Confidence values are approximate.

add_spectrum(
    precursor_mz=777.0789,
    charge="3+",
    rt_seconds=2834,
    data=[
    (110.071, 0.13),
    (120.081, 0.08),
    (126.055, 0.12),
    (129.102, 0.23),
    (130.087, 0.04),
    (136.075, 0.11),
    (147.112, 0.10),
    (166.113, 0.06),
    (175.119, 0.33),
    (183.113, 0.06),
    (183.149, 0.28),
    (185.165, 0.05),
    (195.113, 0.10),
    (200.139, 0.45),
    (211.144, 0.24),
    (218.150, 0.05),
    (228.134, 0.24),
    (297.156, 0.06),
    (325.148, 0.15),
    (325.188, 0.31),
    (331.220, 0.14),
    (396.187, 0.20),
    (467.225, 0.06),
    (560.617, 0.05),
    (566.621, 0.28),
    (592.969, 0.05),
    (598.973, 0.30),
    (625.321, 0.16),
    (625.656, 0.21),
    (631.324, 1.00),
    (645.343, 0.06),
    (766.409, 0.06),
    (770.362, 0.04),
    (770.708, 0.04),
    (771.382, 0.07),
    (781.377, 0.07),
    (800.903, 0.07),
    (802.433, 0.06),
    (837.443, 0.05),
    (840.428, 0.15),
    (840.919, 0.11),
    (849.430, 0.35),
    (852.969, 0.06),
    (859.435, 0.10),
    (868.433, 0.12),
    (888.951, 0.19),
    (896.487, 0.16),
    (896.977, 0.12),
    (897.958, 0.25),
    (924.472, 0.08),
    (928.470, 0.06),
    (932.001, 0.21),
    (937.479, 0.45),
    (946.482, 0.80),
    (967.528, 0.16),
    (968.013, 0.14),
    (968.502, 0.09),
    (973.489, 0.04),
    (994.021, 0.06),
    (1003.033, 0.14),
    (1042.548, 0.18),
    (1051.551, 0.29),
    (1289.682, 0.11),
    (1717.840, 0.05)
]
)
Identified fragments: y(17)++ (946.482) | y(17)-H2O++ (937.479) | a(2)+ (200.139) | y(15)++ (849.430) | y(1)+ (175.119) | b(3)+ (325.188) | y(19)++ (1051.551) | int(LP-CO) (183.149) | y(16)++ (897.958) | int(LP) (211.144) | b(2)+ (228.134) | y(16)-H2O++ (888.951) | y(19)-H2O++ (1042.548) | y(15)-H2O++ (840.428) | y(18)++ (1003.033) | y(2)+ (331.220) | y(15)-NH3++ (840.919) | Y immonium (136.075) | int(PP) (195.113) | y(7)+ (924.472) | y(14)++ (800.903) | y(18)-H2O++ (994.021) | y(2)++ (166.113)
Potential peptides:
- NLPLPPPPPPRGGDLMAYDRR (90%)
Mods: none | Elemental formula: C104H165N31O28S | Precursor error: -0.5 ppm | Bonds covered: 9 of 20 | Order taken from the database: N1-L2, P8-D14, L15-D19

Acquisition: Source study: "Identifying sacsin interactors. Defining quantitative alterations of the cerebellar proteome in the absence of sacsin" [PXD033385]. The study covers Homo sapiens and Mus musculus. The study asks what sacsin, the protein lost in the neurodegenerative ataxia ARSACS, does in neurons. Endogenous sacsin was immunoprecipitated from SH-SY5Y cells differentiated into neurons, with SACS knockout cells as the negative control, to find its interactors. Label-free proteomics compared cerebella of 5-month-old Sacs knockout and wild-type mice (3 each, each injected twice). Experimental condition: strain: C57BL/6; material: cerebellum; genotype: Sacs knockout; extract: whole tissue lysate (8 M urea); method: Orbitrap Exploris 480. Proteolysis: trypsin. These are HCD spectra.